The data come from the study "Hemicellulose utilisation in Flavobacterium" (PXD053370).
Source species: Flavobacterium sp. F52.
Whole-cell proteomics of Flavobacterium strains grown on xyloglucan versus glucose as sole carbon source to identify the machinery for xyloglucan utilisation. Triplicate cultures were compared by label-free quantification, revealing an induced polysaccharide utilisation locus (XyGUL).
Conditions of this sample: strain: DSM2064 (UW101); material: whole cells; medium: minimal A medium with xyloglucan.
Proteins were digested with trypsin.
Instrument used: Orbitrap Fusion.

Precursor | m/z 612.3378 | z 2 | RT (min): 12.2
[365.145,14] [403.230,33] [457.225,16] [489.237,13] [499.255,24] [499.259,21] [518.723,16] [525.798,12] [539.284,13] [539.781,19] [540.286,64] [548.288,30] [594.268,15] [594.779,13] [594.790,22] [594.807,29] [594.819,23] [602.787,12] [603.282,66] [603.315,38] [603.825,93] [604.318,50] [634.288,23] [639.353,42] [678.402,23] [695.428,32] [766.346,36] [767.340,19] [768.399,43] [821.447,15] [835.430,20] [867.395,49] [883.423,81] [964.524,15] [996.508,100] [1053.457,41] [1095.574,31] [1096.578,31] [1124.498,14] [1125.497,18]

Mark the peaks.
403.230 y5+ | 540.286 y6+ +H | 639.353 y7+ +V | 768.399 y8+ +E | 883.423 y9+ +D | 996.508 y10+ +I | 1095.574 y11+ +V | 548.288 y11++ | 821.447 b7+ | 539.284 b11++ | 539.781 y11-NH3++ | 603.825 prec-NH3++ | 457.225 internal VIDE | 1096.578 y11+ iso1

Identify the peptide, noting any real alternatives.
KVIDEVHAAGGK [almost certain, 99%]
Probably mixed in: VAGETYNENAR (2+, m/z 612.28): 489.237 y4+ | 603.282 y5+ | 766.346 y6+ | 867.395 y7+ | 1053.457 y9+ | 1124.498 y10+